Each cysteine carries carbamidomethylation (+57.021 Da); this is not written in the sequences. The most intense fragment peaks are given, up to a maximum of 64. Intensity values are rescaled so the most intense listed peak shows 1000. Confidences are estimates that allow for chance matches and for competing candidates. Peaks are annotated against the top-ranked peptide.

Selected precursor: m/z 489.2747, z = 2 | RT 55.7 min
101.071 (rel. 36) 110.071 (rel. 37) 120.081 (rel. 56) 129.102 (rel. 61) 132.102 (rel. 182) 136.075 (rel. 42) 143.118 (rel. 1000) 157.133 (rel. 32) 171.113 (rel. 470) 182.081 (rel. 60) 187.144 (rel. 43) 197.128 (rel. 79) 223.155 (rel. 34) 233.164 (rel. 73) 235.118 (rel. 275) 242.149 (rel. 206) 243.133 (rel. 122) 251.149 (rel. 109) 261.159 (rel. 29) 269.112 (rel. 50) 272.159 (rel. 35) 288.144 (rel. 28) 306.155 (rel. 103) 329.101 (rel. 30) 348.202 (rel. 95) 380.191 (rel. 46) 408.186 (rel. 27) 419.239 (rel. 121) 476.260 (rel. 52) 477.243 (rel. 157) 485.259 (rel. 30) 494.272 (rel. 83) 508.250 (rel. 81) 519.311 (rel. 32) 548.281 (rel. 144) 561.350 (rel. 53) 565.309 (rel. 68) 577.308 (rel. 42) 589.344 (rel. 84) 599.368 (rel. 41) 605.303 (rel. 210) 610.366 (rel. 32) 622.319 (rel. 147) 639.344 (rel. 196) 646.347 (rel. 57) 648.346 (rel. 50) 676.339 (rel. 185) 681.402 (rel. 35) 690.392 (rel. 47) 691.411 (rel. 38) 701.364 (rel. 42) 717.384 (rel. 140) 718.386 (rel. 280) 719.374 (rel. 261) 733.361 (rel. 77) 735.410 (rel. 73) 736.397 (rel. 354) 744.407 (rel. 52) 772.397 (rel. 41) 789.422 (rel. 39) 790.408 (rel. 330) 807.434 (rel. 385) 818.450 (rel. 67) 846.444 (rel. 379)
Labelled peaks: 132.102 y1 +I, 639.344 y5, 736.397 y6 +P, 807.434 y7 +A, 171.113 b2 +GL, 242.149 b3 +A, 476.260 b5 +PH, 589.344 b6 +L, 718.386 b7 +E, 846.444 b8 +Q, 243.133 y2-17, 485.259 y4-17, 622.319 y5-17, 719.374 y6-17, 789.422 y7-18, 790.408 y7-17, 143.118 a2, 561.350 a6, 690.392 a7, 818.450 a8, 223.155 internal HL-28, 235.118 internal PH, 251.149 internal HL, 306.155 internal APH, 348.202 internal PHL, 380.191 internal HLE, 419.239 internal LAPH, 477.243 internal PHLE, 508.250 internal HLEQ, 605.303 internal PHLEQ, 101.071 imm. Q, 110.071 imm. H
Assignment: GLAPHLEQI
Chance of being right: 0.99
Modifications: none; Formula: C44H72N12O13; Precursor error: +0.7 ppm; Explained intensity: 76%; From protein: Importin-4 (IPO4, Q8TEX9); Residues: 600-608; Measured neutral mass: 976.535 Da

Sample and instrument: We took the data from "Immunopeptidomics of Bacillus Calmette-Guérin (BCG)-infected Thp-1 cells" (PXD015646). Experimental condition: organism: Homo sapiens infected with Mycobacterium bovis BCG; strain: THP-1; material: macrophage-like cells (PMA-differentiated); treatment: infection with BCG-GFP; extract: HLA class I-bound peptides (W6/32 immunoprecipitation); fraction: pooled odd HPLC fractions. Protease treatment was omitted before the peptides were measured. Analysis was carried out on Orbitrap Fusion Lumos.